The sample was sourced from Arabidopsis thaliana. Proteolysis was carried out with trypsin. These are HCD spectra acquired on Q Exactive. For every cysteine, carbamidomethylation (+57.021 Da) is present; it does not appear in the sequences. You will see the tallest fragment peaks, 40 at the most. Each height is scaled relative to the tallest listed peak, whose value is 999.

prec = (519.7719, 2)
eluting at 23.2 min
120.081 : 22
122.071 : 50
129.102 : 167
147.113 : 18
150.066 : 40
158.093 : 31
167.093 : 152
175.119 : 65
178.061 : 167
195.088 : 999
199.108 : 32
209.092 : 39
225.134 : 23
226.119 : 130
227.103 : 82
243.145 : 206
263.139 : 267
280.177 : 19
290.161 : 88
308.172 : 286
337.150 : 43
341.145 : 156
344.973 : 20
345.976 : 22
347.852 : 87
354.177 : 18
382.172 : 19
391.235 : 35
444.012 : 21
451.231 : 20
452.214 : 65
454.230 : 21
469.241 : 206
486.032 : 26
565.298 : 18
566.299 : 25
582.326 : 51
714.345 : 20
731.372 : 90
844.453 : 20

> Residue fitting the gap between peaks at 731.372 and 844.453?
The gap equals 113.081 and corresponds to leucine or isoleucine (L/I), which has a residue mass of 113.084.

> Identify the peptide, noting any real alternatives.
GHLPENKPF, 95%

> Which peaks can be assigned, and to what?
[(120.081, "Imm-F"), (167.093, "a2"), (195.088, "b2"), (199.108, "internal PE-CO"), (209.092, "internal PE-H2O"), (227.103, "internal PE"), (243.145, "internal NK"), (263.139, "y2"), (280.177, "a3"), (290.161, "b3-H2O"), (308.172, "b3"), (341.145, "internal PEN"), (391.235, "y3"), (454.230, "internal LPEN"), (469.241, "internal PENK"), (714.345, "y6-NH3"), (731.372, "y6"), (844.453, "y7")]

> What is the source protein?
Large ribosomal subunit protein uL15y (RPL27AB, Q9LR33), residues 112 to 120 (not unique: other genes encoding it, 1).

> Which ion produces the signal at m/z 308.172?
m/z 308.172: b3, the first 3 residues (GHL), charge 1+.

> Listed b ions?
b2 and b3.